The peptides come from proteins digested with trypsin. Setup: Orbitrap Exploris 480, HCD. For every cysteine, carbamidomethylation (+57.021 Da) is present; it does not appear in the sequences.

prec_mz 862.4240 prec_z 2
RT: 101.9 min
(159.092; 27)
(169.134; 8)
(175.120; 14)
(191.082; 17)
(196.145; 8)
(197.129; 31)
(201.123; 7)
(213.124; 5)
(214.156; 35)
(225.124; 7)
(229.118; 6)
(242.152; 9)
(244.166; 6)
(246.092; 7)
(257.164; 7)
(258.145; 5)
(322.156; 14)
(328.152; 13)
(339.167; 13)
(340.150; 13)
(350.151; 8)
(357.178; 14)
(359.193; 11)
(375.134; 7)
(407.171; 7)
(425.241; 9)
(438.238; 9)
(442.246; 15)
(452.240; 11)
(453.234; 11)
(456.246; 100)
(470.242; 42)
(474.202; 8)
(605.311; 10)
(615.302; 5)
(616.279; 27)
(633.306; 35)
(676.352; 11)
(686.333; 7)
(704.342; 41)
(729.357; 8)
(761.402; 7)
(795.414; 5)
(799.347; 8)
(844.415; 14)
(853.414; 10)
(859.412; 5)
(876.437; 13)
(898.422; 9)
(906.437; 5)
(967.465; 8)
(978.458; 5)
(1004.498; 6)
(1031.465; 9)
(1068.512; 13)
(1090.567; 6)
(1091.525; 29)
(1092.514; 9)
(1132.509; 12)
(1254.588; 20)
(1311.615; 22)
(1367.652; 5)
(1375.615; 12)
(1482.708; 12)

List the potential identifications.
QIDLYSQFLCPPDK
Confidence: 0.99

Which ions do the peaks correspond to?
201.123: int ID-CO; 214.156: a2; 225.124: b2-NH3; 229.118: int ID; 242.152: b2; 339.167: b3-H2O; 340.150: b3-NH3; 357.178: b3; 359.193: y3; 438.238: y4-H2O; 453.234: b4-NH3; 456.246: y4; 616.279: y5; 729.357: y6; 853.414: prec-H2O++; 859.412: y7-NH3; 876.437: y7; 978.458: b8-NH3; 1004.498: y8; 1090.567: b9-H2O; 1091.525: y9; 1254.588: y10; 1367.652: y11; 1482.708: y12